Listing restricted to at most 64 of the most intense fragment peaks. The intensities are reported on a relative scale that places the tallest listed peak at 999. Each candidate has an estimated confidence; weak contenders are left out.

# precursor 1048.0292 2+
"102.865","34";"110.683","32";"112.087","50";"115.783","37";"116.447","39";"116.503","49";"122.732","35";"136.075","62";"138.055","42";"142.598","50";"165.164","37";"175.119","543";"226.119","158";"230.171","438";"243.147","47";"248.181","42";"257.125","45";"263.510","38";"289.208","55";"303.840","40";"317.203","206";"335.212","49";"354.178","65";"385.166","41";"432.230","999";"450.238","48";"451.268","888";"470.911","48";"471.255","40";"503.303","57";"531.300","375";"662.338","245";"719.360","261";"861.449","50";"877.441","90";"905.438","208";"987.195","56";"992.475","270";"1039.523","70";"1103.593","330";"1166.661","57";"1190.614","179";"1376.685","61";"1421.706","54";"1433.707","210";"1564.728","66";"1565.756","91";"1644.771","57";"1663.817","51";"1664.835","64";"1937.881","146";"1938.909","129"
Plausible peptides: {"[+229.1629]-SDVMGWSPQQLADYLR": "99%"}
Mods: a TMT 6/10/11-plex tag on the N-terminus; Formula: C90[13C]4H144N23[15N]O28S; Calculated mass: 2094.0407 Da; Explained intensity: 82%; Cleavages seen: 9 of 15; Organism: Oreochromis niloticus; Residues the ladder does not order: P8-D13, Y14-L15
Fragment annotation:
y1	175.119
y3	451.268
y9	1103.593
y10	1190.614
y11	1376.685
y12	1433.707
y13	1564.728
y14	1663.817
b1	317.203
b2	432.230
b3	531.300
b4	662.338
b5	719.360
b6	905.438
b7	992.475
b13	1644.771
y7-NH3	861.449
a1	289.208
a3	503.303
a6	877.441
precursor-NH3^2	1039.523
internal PQ	226.119
internal QQ	257.125
internal PQQ	354.178
immonium R-NH3	112.087
immonium Y	136.075
whole tag	230.171

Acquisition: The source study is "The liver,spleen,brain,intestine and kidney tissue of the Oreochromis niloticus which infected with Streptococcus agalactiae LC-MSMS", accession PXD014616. Organism(s): Oreochromis niloticus niloticus. The sample: fraction: 5. Enzyme: trypsin. Fragmentation: HCD; instrument: Q Exactive.